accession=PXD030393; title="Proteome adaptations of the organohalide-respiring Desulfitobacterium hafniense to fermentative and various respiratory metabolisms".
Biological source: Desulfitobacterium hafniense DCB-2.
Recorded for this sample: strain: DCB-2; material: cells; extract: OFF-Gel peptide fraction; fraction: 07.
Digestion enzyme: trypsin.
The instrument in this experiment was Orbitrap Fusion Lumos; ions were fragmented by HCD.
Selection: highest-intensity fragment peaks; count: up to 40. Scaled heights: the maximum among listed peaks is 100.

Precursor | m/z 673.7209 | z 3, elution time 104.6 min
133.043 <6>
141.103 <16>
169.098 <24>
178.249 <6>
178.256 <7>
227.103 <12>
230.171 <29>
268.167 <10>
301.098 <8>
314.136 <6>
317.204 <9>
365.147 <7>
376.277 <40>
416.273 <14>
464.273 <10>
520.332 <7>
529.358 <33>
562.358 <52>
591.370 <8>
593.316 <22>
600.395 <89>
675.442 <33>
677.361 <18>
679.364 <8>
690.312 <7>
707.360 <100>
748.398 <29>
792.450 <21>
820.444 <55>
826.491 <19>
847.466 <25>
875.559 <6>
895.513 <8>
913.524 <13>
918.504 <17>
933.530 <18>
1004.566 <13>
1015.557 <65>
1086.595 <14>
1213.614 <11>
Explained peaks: y1 376.277, y2 562.358, y3 675.442, y5 875.559, b1 317.204, b2 416.273, b3 529.358, b4 600.395, b6 826.491, b7 913.524, b7-H2O 895.513, b10-H2O 1213.614, internal-PES 314.136, Imm-C(cam) 133.043, cleaved tag 230.171
Peptide: [TMT6plex]-SVIAPESC[Carbamidomethyl]ASILWK[TMT6plex]
Reliability: 99%
Also possible: n/a
Elemental formula: C86[13C]8H153N19[15N]2O25S
Precursor mass error: +6.6 ppm
Cleavages seen: 10 of 13
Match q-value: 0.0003
Termini: one end was not made by the enzyme
Stretches of unproven order: P5-E6, C8-A9, S10-I11